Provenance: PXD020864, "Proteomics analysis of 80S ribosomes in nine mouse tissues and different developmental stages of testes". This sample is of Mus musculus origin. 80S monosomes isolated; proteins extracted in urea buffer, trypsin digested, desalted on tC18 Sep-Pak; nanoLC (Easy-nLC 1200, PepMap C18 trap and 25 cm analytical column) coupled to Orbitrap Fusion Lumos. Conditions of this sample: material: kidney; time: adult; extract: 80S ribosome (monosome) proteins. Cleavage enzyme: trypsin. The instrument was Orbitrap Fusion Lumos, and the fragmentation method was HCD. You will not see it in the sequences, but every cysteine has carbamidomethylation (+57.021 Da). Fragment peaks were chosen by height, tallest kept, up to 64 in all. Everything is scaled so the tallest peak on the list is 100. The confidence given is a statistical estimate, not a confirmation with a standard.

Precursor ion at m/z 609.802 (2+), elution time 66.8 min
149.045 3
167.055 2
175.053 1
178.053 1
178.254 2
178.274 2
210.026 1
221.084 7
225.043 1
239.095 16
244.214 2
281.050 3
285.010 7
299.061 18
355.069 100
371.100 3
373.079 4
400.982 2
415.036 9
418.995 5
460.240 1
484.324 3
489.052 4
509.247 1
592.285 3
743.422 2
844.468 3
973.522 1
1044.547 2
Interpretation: [+43.0058]-MAETCVPVLR
Certainty: possible, 40%
Peak assignments: 175.053 [b1], 484.324 [y4], 743.422 [y6], 844.468 [y7], 1044.547 [y9]